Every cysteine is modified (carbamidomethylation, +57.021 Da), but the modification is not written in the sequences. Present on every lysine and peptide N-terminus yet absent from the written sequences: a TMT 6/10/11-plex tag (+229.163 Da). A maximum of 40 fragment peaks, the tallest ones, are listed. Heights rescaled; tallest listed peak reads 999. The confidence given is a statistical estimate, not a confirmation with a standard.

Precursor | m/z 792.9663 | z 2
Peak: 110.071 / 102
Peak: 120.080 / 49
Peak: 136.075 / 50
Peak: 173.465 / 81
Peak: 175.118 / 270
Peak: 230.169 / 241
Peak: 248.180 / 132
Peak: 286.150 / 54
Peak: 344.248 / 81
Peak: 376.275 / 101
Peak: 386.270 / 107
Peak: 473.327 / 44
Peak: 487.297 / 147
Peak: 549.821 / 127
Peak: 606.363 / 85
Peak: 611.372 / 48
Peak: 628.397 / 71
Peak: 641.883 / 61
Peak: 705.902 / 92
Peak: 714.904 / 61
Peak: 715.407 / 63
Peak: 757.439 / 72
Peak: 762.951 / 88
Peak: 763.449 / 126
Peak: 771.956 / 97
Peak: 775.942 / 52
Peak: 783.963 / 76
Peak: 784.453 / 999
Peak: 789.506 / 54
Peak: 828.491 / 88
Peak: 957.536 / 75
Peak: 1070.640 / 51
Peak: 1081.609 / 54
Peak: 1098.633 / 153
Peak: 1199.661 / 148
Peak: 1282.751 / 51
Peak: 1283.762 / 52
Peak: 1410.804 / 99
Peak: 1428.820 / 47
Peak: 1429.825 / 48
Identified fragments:
y(1): 175.12
intact tag: 230.17
y(2)-NH3: 286.15
b(1): 386.27
y(4): 487.30
b(7)^2: 549.82
b(8)^2: 606.36
b(3)-NH3: 611.37
b(3): 628.40
b(9)^2: 641.88
b(4): 757.44
p-H2O^2: 783.96
p-NH3^2: 784.45
y(7): 828.49
y(8): 957.54
a(7): 1070.64
b(7)-NH3: 1081.61
b(7): 1098.63
y(10): 1199.66
b(9): 1282.75
b(9) 13C: 1283.76
b(10): 1410.80
Candidate: RLEEVLELAQR, 99%
Molecular formula: C66[13C]4H122N19[15N]O21 | Monoisotopic mass: 1583.9198 Da | Error: -1.1 ppm | Backbone bonds with an ion: 7 of 10 | Residues the ladder does not order: L2-E3, V5-E7

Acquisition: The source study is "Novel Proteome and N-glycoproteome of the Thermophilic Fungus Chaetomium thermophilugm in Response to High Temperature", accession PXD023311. The sample was sourced from Thermochaetoides thermophila. The sample: strain: CGMCC 3.17990; material: mycelium; medium: CCM medium; time: 3 days growth; temperature: 30, 50 and 55 °C mixed in one TMT set; fraction: 7. Protease used: trypsin. Fragmentation was carried out by HCD, with Q Exactive Plus as the instrument.